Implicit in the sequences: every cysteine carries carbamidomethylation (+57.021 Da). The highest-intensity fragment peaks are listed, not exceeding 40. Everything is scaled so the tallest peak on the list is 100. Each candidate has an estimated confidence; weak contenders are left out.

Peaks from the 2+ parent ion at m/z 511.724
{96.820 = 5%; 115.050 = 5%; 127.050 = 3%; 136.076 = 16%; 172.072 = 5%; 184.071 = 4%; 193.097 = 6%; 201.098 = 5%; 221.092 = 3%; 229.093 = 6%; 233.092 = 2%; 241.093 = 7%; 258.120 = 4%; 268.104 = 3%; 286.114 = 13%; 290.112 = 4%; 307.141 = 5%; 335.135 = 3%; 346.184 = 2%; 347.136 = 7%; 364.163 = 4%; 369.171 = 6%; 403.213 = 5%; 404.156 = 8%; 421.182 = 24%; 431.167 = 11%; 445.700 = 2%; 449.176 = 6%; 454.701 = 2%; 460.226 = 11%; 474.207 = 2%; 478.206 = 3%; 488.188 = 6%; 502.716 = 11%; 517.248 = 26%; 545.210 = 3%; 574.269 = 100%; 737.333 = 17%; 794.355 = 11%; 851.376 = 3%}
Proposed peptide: GGGGGYGGGGGGGR
P(correct): 99%
PTMs: none
Elemental formula: C39H59N17O16
Theoretical neutral mass: 1021.4326 Da
Share of listed intensity explained: 84%
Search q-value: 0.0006
Neutral mass: 1021.433 Da
Residues the ladder does not order: G11-R14
Fragment matches: b2 (115.050), Y immonium (136.076), b3 (172.072), int. GY-CO (193.097), a4 (201.098), int. GY (221.092), b4 (229.093), a5 (258.120), b5-H2O (268.104), b5 (286.114), int. GGGY (335.135), y4 (346.184), y9++ (369.171), a6 (421.182), b6-H2O (431.167), b6 (449.176), y12++ (454.701), y6 (460.226), b7-H2O (488.188), precursor-H2O++ (502.716), y7 (517.248), b8-H2O (545.210), y8 (574.269), y9 (737.333), y10 (794.355), y11 (851.376)

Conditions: Experimental condition: organism: Synechococcus; treatment: uninfected. Protease for the digest: trypsin. Mass spectrometer: Q Exactive. Fragmentation method: HCD.